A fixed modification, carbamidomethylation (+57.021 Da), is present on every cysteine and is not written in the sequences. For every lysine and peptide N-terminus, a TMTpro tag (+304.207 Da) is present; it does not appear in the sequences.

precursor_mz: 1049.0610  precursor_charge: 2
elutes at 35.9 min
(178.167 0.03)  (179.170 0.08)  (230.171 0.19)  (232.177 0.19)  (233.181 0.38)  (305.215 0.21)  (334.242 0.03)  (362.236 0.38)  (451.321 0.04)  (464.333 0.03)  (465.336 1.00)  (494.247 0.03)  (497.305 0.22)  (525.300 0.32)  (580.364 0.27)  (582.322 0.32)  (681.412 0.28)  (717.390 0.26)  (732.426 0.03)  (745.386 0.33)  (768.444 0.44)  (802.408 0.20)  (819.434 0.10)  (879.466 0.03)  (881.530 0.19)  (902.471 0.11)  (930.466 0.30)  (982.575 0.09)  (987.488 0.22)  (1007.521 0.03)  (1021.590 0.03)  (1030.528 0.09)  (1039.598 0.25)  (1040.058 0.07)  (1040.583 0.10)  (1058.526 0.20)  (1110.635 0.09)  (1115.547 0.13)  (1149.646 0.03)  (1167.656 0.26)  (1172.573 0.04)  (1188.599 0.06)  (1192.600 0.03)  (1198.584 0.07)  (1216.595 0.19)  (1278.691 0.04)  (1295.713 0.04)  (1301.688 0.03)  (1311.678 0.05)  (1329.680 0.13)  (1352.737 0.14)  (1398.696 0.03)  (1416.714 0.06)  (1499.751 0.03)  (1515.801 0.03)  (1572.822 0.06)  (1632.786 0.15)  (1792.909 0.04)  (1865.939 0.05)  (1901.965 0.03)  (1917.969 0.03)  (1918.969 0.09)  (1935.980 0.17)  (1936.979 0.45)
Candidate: unidentified
Neutral mass: 2096.107 Da

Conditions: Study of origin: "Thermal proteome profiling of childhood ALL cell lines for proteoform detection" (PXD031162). Sample source (organism): Homo sapiens. Conditions of this sample: material: cells; health: childhood B cell precursor acute lymphoblastic leukemia; extract: soluble protein after heat treatment; fraction: 56. Enzymatic digestion was performed using trypsin. MS2 spectra: HCD, acquired on Q Exactive HF.